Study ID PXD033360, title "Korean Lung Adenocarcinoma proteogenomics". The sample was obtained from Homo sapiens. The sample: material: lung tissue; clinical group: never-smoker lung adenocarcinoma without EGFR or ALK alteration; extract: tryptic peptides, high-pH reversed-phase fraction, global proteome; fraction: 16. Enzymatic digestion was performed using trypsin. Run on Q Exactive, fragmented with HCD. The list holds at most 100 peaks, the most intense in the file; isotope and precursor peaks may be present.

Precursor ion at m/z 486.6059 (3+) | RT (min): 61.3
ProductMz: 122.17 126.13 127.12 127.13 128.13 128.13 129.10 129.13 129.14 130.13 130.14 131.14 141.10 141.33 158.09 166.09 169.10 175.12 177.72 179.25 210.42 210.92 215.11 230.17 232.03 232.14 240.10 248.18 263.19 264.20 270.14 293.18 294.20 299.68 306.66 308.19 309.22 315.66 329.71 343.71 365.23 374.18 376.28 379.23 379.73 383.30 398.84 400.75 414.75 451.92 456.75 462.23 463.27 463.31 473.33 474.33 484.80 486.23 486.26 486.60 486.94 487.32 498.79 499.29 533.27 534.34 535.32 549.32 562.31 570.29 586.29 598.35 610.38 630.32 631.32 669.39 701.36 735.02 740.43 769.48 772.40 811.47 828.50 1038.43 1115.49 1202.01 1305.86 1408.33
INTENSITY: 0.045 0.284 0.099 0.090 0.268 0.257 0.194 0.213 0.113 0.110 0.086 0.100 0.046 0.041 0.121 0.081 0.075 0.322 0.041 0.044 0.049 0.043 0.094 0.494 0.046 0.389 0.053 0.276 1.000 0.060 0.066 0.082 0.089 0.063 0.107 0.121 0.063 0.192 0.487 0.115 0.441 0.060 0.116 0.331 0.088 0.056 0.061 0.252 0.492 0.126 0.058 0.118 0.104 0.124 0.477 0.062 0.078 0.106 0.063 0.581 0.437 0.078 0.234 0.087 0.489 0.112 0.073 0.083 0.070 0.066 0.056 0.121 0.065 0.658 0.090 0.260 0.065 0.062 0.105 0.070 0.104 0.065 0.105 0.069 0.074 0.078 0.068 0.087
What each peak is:
175.12	y(1) +R
232.14	y(2) +G
462.23	y(4) +TE
533.27	y(5) +A
630.32	y(6) +P
315.66	y(6)²⁺
701.36	y(7) +A
772.40	y(8) +A
308.19	b(3)²⁺ +(+229.16)-RTQ
343.71	b(4)²⁺ +A
379.23	b(5)²⁺ +A
828.50	b(6) +A
414.75	b(6)²⁺
463.27	b(7)²⁺ +P
498.79	b(8)²⁺ +A
549.32	b(9)²⁺ +T
158.09	y(1)-NH3
215.11	y(2)-NH3
306.66	y(6)-H2O²⁺
598.35	b(3)-NH3
299.68	b(3)-NH3²⁺
669.39	b(4)-NH3
740.43	b(5)-NH3
811.47	b(6)-NH3
486.60	prec³⁺
141.10	int(AP-CO)
169.10	int(AP)
270.14	int(PAT)
230.17	whole tag
126.13	reporter
127.12	reporter
127.13	reporter
128.13	reporter
128.13	reporter
129.13	reporter
129.14	reporter
130.13	reporter
130.14	reporter
131.14	reporter
379.73	b(5)²⁺ isotope
486.94	prec³⁺ isotope
499.29	b(8)²⁺ isotope
631.32	y(6) isotope
Top candidate: (+229.16)-RTQAAAPATEGR (99%)
Modifications: a TMT 6/10/11-plex tag on the N-terminus
Molecular formula: C57[13C]4H105N20[15N]O20
Calculated mass: 1456.7949 Da
Bond coverage: 9 of 11
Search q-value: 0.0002
From protein: Rho GTPase-activating protein 6 (ARHGAP6, O43182)
Position in protein: 799-810
Precursor neutral mass: 1456.796 Da